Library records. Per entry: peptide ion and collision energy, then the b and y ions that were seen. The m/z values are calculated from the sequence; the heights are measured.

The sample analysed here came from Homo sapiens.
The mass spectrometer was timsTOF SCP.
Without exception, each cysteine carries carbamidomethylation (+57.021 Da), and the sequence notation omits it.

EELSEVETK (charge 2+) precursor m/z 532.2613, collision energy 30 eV
```text
	pk 459.209 100 b4
	pk 377.203 75 y3
	pk 248.160 61 y2
	pk 605.314 58 y5
	pk 476.271 54 y4
	pk 805.430 41 y7
	pk 372.177 7 b3
```

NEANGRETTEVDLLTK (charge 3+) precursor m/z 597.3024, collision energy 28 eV
```text
	pk 838.429 100 y15++
	pk 738.389 89 y13++
	pk 773.907 78 y14++
	pk 386.173 61 b7++
	pk 510.285 54 y9++
	pk 688.424 52 y6
	pk 822.397 51 b15++
	pk 681.367 49 y12++
	pk 248.160 48 y2
	pk 589.356 47 y5
	pk 361.245 44 y3
	pk 658.789 43 b12++
	pk 429.173 39 b4
	pk 244.093 30 b2
	pk 315.130 28 b3
	pk 474.329 24 y4
	pk 918.514 23 y8
	pk 817.467 22 y7
	pk 487.220 12 b9++
	pk 973.433 5 b9
```

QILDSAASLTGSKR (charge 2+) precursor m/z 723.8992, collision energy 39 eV
```text
	pk 548.315 100 y5
	pk 819.468 95 y8
	pk 355.234 85 b3
	pk 1205.648 73 y12
	pk 557.293 63 b5
	pk 447.267 60 y4
	pk 661.399 49 y6
	pk 1092.564 47 y11
	pk 699.367 42 b7
	pk 470.261 37 b4
	pk 748.431 33 y7
	pk 977.537 32 y10
	pk 890.505 27 y9
	pk 242.150 22 b2
```

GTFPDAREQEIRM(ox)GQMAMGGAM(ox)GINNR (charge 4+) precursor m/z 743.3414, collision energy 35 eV
```text
	pk 874.405 100 b8
	pk 932.427 85 b16++
	pk 360.677 76 y6++
	pk 1090.488 68 b20++
	pk 720.346 54 y6
	pk 905.426 48 y9
	pk 573.310 46 y5
	pk 848.404 45 y8
```

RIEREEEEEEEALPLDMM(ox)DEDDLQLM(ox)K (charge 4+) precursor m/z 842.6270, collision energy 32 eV
```text
	pk 765.339 100 b12++
	pk 407.232 74 y3
	pk 821.881 71 b13++
	pk 561.753 66 y9++
	pk 729.821 61 b11++
	pk 878.429 59 y7
	pk 863.373 52 y14++
	pk 535.291 51 y4
	pk 926.950 49 b15++
	pk 648.375 39 y5
	pk 700.791 39 y11++
	pk 635.271 37 y10++
	pk 1269.534 37 y10
	pk 1007.471 35 y8
	pk 294.148 33 y2
	pk 984.463 31 b16++
	pk 1049.984 28 b17++
	pk 763.402 25 y6
	pk 1123.501 21 b18++
```

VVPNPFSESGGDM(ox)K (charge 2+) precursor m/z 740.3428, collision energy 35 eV
```text
	pk 741.393 100 b7
	pk 466.197 66 y4
	pk 826.325 57 y8
	pk 973.393 46 y9
	pk 1281.542 31 y12
	pk 294.148 16 y2
	pk 739.293 14 y7
```

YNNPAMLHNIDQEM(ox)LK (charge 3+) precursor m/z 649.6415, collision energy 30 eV
```text
	pk 392.156 100 b3
	pk 572.277 58 y9++
	pk 778.384 44 y13++
	pk 729.858 37 y12++
	pk 835.405 32 y14++
	pk 691.287 30 b6
	pk 779.360 28 y6
	pk 694.339 27 y11++
	pk 892.427 26 y15++
	pk 278.114 26 b2
	pk 664.333 24 y5
	pk 536.275 19 y4
	pk 560.246 19 b5
	pk 941.430 19 b8
	pk 1143.546 17 y9
	pk 892.444 13 y7
```

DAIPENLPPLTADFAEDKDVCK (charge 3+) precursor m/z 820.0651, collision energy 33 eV
```text
	pk 853.409 100 y15++
	pk 1080.020 65 y19++
	pk 300.155 46 b3
	pk 521.239 39 y4
	pk 804.882 32 y14++
	pk 909.951 27 y16++
	pk 753.378 24 b7
	pk 640.294 24 b6
	pk 1111.509 22 y9
	pk 966.972 20 y17++
	pk 893.403 19 y7
	pk 406.212 19 y3
	pk 964.440 18 y8
	pk 613.772 17 y10++
	pk 764.361 16 y6
	pk 1031.494 16 y18++
	pk 850.430 14 b8
	pk 649.334 13 y5
	pk 969.478 7 b18++
	pk 307.143 3 y2
```

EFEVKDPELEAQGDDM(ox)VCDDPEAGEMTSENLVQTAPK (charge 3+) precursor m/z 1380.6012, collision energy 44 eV
```text
	pk 315.203 100 y3
	pk 974.928 82 b17++
	pk 416.250 75 y4
	pk 505.229 63 b4
	pk 544.309 55 y5
	pk 870.504 53 y8
	pk 1169.970 40 b20++
```

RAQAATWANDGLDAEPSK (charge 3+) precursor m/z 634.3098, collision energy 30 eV
```text
	pk 785.405 100 b7
	pk 485.746 92 b9++
	pk 599.326 80 b6
	pk 646.304 65 y6
	pk 785.866 65 b15++
	pk 523.243 63 y10++
	pk 702.326 63 y13++
	pk 931.437 63 y9
	pk 558.762 58 y11++
	pk 331.198 51 y3
	pk 498.278 44 b5
	pk 571.771 42 b11++
	pk 356.204 37 b3
	pk 428.725 33 b8++
	pk 427.241 32 b4
	pk 816.410 32 y8
	pk 1116.517 31 y11
	pk 531.277 27 y5
	pk 460.240 26 y4
	pk 721.345 25 b14++
	pk 759.388 25 y7
	pk 970.485 25 b9
	pk 234.145 24 y2
	pk 856.442 24 b8
	pk 1142.534 22 b11
	pk 380.198 17 y7++
	pk 1045.480 9 y10
```

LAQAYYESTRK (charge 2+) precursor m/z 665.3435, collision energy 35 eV
```text
	pk 313.187 100 b3
	pk 946.463 73 y7
	pk 620.336 69 y5
	pk 783.400 64 y6
	pk 384.224 55 b4
	pk 491.294 52 y4
	pk 1017.500 52 y8
	pk 547.287 47 b5
	pk 404.262 36 y3
	pk 1027.473 34 b9
	pk 1216.596 31 y10
	pk 303.214 30 y2
	pk 926.425 23 b8
	pk 710.351 11 b6
	pk 1145.559 11 y9
```

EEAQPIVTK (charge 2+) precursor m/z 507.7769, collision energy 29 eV
```text
	pk 557.366 100 y5
	pk 756.461 45 y7
	pk 347.229 36 y3
	pk 767.393 34 b7
	pk 685.424 31 y6
	pk 460.313 29 y4
	pk 259.092 24 b2
	pk 668.325 22 b6
	pk 330.130 22 b3
	pk 885.504 20 y8
	pk 248.160 18 y2
	pk 458.188 16 b4
```

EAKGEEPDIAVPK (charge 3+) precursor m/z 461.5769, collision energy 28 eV
```text
	pk 370.221 100 y7++
	pk 527.355 96 y5
	pk 414.271 90 y4
	pk 642.382 73 y6
	pk 644.289 68 b6
	pk 244.166 65 y2
	pk 591.822 62 y11++
	pk 343.234 58 y3
	pk 515.246 58 b5
	pk 386.203 44 b4
	pk 856.368 42 b8
	pk 739.435 32 y7
```